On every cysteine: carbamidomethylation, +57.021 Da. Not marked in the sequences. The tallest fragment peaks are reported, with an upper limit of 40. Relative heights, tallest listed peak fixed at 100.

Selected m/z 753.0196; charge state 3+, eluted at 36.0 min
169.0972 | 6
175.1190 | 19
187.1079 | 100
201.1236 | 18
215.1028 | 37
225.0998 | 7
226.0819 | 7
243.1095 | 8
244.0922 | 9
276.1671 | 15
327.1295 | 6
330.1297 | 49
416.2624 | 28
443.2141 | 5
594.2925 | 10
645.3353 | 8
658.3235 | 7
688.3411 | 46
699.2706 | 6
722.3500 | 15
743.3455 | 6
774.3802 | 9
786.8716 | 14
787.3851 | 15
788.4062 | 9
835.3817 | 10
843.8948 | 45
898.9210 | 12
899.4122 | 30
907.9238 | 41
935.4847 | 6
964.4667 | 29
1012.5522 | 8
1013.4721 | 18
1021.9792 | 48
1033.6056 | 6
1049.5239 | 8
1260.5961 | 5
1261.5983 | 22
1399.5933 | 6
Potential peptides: {"DVDLQNEQQRQEENDQLR": "high, 99%"}
Modifications: none | Calculated mass: 2256.0367 Da | Error: +0.1 ppm | Intensity explained: 74% | Bonds covered: 12 of 17 | Organism: Dreissena polymorpha | Neutral mass: 2256.037 Da | Stretches of unproven order: D1-V2, R10-E12, N14-D15, Q16-L17
Peak annotations: 187.11 [a(2)]; 330.13 [b(3)]; 1021.98 [y(16)^2]; 843.89 [y(13)^2]; 907.92 [y(14)^2]; 215.10 [b(2)]; 899.41 [y(14)-NH3^2]; 964.47 [y(15)^2]; 416.26 [y(3)]; 175.12 [y(1)]; 1013.47 [y(8)-H2O]; 722.35 [y(11)^2]; 786.87 [y(12)^2]; 898.92 [y(14)-H2O^2]; 594.29 [y(9)^2]; 835.38 [y(13)-NH3^2]; 774.38 [y(6)]; 244.09 [NE internal]; 645.34 [y(5)]; 243.11 [QN internal]; 658.32 [y(10)^2]; 226.08 [NE-H2O internal]; 443.21 [b(4)]

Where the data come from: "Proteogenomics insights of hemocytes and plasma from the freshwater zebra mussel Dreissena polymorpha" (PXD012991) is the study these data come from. The sample was obtained from Dreissena polymorpha. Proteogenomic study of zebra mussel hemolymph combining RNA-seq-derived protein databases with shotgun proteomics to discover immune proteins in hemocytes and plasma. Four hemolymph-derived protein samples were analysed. Digestion enzyme: trypsin. Tandem mass spectra were obtained on Q Exactive.